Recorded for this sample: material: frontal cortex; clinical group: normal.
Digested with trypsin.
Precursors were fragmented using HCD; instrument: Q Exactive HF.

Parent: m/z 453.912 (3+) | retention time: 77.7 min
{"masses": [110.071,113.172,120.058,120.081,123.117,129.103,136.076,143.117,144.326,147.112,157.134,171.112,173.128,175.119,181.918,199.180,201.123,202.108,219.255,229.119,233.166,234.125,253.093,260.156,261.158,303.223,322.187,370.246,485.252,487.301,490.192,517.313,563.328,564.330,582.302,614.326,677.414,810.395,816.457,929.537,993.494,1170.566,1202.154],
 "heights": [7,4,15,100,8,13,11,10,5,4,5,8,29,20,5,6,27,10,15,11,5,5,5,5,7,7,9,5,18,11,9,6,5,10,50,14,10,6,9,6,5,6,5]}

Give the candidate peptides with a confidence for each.
KIQFNFPYFR, very high, 99%

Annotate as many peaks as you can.
| m/z | ion |
|---|---|
| 120.081 | imm F |
| 136.076 | imm Y |
| 175.119 | y1 |
| 322.187 | y2 |
| 370.246 | b3 |
| 485.252 | y3 |
| 517.313 | b4 |
| 582.302 | y4 |
| 614.326 | b5-NH3 |

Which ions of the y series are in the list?
y1, y2, y3 and y4.

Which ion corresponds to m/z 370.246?
m/z 370.246 is assigned as b3, that is, the first 3 residues (KIQ), charge 1+.

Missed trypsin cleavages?
Missed cleavages: 1; C-terminal to K1.